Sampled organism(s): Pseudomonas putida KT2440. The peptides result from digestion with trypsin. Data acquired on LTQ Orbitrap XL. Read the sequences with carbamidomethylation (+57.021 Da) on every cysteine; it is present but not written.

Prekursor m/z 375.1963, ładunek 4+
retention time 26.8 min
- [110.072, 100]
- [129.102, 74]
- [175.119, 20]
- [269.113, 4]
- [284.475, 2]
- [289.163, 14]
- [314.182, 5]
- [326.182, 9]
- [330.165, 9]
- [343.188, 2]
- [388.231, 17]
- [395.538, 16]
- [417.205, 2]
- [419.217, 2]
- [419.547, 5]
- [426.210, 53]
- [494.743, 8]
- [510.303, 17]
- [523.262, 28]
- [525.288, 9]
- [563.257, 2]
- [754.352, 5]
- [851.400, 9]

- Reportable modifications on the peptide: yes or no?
  No, none.

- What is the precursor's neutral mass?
  The expression (m/z − 1.00728) × 4 evaluates to 1496.756 Da.

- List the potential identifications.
  1) GGKAPVHPNDHVNR (confident, 99%)

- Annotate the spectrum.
  110.07 imm. H, 175.12 y1+, 284.48 y7+++, 289.16 y2+, 314.18 b4+, 330.17 y8+++, 388.23 y3+, 395.54 y10+++, 417.21 y7-H2O++, 419.22 y11+++, 426.21 y7++, 494.74 y8++, 510.30 b6+, 525.29 y4+, 563.26 internal PNDHV, 754.35 y6+, 851.40 y7+

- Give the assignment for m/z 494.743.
  The ion y8++ gives the peak at m/z 494.743; it corresponds to the last 8 residues (HPNDHVNR), charge 2+.

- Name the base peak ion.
  mz=110.072; ion=imm. H; description=the immonium ion of histidine

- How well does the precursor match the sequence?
  By calculation the m/z is 375.1972, which means an error of -2.4 ppm.

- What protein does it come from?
  Fumarate hydratase class II (fumC, Q88M20), residues 121 to 134.